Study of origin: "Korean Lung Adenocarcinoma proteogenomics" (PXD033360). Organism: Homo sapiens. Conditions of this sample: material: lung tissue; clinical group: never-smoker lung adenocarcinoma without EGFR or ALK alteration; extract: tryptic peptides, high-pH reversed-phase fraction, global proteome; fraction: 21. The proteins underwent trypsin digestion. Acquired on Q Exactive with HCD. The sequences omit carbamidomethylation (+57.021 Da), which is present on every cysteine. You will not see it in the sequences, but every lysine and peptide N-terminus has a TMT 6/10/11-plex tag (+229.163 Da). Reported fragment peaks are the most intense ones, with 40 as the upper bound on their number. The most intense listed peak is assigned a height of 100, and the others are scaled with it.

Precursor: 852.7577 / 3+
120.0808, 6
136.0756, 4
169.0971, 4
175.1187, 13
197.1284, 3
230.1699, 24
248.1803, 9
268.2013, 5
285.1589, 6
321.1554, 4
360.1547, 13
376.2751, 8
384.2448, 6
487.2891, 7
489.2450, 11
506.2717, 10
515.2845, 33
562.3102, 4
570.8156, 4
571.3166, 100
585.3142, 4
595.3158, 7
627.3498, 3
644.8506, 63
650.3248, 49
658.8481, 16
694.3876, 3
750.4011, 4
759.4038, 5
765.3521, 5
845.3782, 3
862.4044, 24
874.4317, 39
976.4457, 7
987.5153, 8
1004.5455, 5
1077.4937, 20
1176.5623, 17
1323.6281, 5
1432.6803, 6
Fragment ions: 175.1187 [y1 +R]; 506.2717 [y4 +PAY]; 650.3248 [y6 +GS]; 765.3521 [y7 +D]; 862.4044 [y8 +P]; 976.4457 [y9 +N]; 1077.4937 [y10 +T]; 1176.5623 [y11 +V]; 1323.6281 [y12 +F]; 384.2448 [b2 +PG]; 515.2845 [b3 +M]; 759.4038 [b5 +PF]; 874.4317 [b6 +D]; 987.5153 [b7 +L]; 321.1554 [y2-NH3]; 489.2450 [y4-NH3]; 845.3782 [y8-NH3]; 487.2891 [a3]; 169.0971 [int(PA)]; 360.1547 [int(PFD)]; 120.0808 [imm(F)]; 136.0756 [imm(Y)]; 230.1699 [tag ion]
Top candidate: PGMPFDLM(+15.99)VFVTNPDGSPAYR - very high
Mods: oxidation on M8 | Molecular formula: C113[13C]4H175N26[15N]O33S2 | Matched intensity: 56% | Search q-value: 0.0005 | From protein: Complement C3 (C3, P01024) | Protein positions: 366-386 | Measured neutral mass: 2555.251 Da